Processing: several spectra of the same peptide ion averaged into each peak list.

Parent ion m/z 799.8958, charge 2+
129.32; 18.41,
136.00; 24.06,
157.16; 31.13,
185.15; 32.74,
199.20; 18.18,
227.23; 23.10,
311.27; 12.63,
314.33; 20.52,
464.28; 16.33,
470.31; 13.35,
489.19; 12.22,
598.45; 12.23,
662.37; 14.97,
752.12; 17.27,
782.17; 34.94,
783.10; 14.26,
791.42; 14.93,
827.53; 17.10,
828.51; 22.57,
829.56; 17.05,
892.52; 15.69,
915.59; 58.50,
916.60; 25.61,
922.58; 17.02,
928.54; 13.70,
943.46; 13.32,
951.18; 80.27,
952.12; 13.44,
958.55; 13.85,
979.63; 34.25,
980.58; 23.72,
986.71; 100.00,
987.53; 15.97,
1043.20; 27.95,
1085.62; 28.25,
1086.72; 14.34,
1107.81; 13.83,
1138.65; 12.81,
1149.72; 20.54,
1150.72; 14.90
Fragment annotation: y4 at 464.28; y6 +VV at 662.37; y8 +TE at 892.52; y9 +S at 979.63; y11 +GI at 1149.72; y1-H2O at 157.16; b5-H2O at 489.19; y9 isotope at 980.58; y11 isotope at 1150.72
Suggested sequence: YGTQGISTEVVAAM[Oxidation]R (highly likely, 90%)
Modified residues: oxidation on M14
Molecular formula: C67H111N19O24S
Calculated mass: 1597.7770 Da
From protein: Protein OPAQUE1 (O1, K7U9N8)
Position in protein: 1440-1454
Species: Zea mays
Order not shown by the fragments: Y1-Q4, G5-I6, T8-E9, A12-R15

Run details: Species: Zea mays. Fragmentation: HCD. The fragment scans are low resolution (about ±0.5 m/z).